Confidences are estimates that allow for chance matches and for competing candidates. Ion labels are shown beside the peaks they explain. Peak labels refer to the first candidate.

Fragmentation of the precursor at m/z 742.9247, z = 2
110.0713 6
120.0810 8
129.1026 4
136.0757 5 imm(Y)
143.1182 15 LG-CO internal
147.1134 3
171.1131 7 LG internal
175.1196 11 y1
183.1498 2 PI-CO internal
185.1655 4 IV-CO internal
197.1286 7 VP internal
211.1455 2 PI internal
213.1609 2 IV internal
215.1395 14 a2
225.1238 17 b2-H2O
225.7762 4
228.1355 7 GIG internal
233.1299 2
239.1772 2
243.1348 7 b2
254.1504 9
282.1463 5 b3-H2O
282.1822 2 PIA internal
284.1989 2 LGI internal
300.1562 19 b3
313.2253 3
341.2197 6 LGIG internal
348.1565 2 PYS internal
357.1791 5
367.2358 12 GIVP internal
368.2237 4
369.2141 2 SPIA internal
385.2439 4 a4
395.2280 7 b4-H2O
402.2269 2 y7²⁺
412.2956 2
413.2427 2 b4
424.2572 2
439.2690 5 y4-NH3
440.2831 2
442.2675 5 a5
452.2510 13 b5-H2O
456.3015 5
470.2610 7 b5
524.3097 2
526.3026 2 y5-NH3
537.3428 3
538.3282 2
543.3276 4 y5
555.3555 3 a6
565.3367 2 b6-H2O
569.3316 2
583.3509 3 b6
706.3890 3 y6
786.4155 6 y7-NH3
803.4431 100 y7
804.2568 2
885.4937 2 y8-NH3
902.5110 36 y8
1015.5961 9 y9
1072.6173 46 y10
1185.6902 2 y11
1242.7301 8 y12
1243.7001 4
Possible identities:
- ELGIGIVPYSPIAR: 0.99
Calculated mass: 1483.8399 Da | Precursor error: -3.4 ppm | Share of listed intensity explained: 85% | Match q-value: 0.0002 | Order not shown by the fragments: E1-L2, S10-A13

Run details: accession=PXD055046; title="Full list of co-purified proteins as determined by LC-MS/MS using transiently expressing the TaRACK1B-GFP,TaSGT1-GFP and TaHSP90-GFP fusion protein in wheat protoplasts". Species of origin: Triticum aestivum. Sample conditions: material: protoplasts; genotype: transient expression of TaSGT1-GFP; treatment: bait TaSGT1-GFP; time: 16 h after transfection; extract: immunoprecipitation eluate. Peptides were generated by digestion with trypsin. Tandem mass spectra were obtained by HCD.